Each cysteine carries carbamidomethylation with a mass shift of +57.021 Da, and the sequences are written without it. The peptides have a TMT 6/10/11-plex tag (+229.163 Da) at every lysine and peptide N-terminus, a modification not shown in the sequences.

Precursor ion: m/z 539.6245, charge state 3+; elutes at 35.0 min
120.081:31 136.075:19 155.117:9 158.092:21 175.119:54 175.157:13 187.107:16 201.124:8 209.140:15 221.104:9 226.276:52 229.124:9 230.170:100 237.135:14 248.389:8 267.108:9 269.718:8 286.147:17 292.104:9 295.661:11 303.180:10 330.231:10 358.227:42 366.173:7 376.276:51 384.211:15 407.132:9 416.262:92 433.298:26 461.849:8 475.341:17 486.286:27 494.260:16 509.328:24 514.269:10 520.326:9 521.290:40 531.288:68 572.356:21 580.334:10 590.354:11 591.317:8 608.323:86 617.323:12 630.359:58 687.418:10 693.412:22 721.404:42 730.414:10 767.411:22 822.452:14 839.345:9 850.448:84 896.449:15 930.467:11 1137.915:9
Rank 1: QYSIEHVDLGAR
ID confidence: 99%
Modifications: only the fixed ones
Precursor error: -0.3 ppm
Protein: Signal-induced proliferation-associated 1-like protein 3 (SIPA1L3, O60292)
Residues: 491-502
Species: Homo sapiens
Residues the ladder does not order: G10-A11
Assigned peaks: 175.119 y1, 303.180 y3, 416.262 y4, 531.288 y5, 630.359 y6, 767.411 y7, 384.211 y7++, 896.449 y8, 358.227 b1, 521.290 b2, 608.323 b3, 721.404 b4, 850.448 b5, 494.260 b6++, 158.092 y1-NH3, 286.147 y3-NH3, 514.269 y5-NH3, 330.231 a1, 580.334 a3, 693.412 a4, 822.452 a5, 201.124 int(SI), 209.140 int(HV-CO), 237.135 int(HV), 267.108 int(EH), 136.075 Y immonium, 230.170 cleaved tag

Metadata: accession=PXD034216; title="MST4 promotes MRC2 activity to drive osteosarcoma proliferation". Sample organism: Homo sapiens. Sample details: strain: SaOS-2; material: osteosarcoma cells; tmt mix: MST4 overexpression and empty vector control, three replicates each. Protease: trypsin. Spectra from Orbitrap Fusion, fragmentation method HCD.